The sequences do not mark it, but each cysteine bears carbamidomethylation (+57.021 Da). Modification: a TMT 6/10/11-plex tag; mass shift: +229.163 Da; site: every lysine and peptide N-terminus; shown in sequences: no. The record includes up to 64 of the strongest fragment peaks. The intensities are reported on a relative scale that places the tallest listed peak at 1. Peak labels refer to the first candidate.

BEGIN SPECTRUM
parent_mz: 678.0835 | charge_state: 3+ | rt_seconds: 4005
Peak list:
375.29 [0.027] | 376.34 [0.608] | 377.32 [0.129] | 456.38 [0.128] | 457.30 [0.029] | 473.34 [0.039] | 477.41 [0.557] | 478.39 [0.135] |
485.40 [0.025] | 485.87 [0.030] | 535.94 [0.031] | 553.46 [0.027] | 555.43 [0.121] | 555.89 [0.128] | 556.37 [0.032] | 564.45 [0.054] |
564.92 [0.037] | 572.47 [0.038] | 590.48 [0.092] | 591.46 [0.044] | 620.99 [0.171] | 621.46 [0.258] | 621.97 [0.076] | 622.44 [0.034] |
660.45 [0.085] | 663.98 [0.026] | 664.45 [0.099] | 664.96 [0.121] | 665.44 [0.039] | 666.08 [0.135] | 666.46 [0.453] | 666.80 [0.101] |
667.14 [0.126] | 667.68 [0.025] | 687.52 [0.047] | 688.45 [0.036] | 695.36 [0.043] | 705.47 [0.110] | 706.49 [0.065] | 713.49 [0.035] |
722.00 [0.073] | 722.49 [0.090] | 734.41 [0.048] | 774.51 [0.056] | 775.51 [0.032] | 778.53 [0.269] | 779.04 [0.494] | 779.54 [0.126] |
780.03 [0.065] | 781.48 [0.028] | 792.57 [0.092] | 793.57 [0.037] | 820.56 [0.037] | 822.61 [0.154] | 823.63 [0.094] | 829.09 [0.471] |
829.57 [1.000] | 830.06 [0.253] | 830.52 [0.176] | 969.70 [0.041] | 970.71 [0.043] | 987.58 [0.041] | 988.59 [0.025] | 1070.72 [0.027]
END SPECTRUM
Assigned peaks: 376.34: y1, 477.41: y2, 590.48: y3, 705.47: y4, 792.57: y5, 456.38: b2, 553.46: b3, 666.46: b4, 822.61: b6, 969.70: b7, 485.40: b7^2+, 1070.72: b8, 535.94: b8^2+, 564.45: b9^2+, 620.99: b10^2+, 664.45: b11^2+, 722.00: b12^2+, 778.53: b13^2+, 829.09: b14^2+, 572.47: y3-H2O, 687.52: y4-H2O, 774.51: y5-H2O, 555.43: b9-H2O^2+, 377.32: y1 isotope, 457.30: b2 isotope, 478.39: y2 isotope, 591.46: y3 isotope, 706.49: y4 isotope, 793.57: y5 isotope, 823.63: b6 isotope
Ranking: {"LIPLGVFTGLSN[+0.9840]LTK": "99%"}
PTMs: deamidation on N12; Chemical formula: C90[13C]8H164N18[15N]2O25; Precursor error: -4.9 ppm; Intensity explained: 52%; Cleavages seen: 12 of 14; Protein match: Leucine-rich repeat and immunoglobulin-like domain-containing nogo receptor-interacting protein 1 (Lingo1, Q9D1T0); Position in protein: 127-141; Order not fixed by the main ion series: L1-I2, G5-V6

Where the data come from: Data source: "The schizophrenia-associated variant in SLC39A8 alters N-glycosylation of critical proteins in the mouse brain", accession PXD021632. Organism of origin: Mus musculus. Recorded for this sample: material: cerebral cortex; time: adult; extract: N-glycopeptides (HILIC and multi-lectin enrichment, PNGase F deglycosylated); fraction: 15. Proteolysis was carried out with trypsin. Fragmentation: CID; instrument: Orbitrap Fusion Lumos. Fragment tolerance: 0.5 m/z.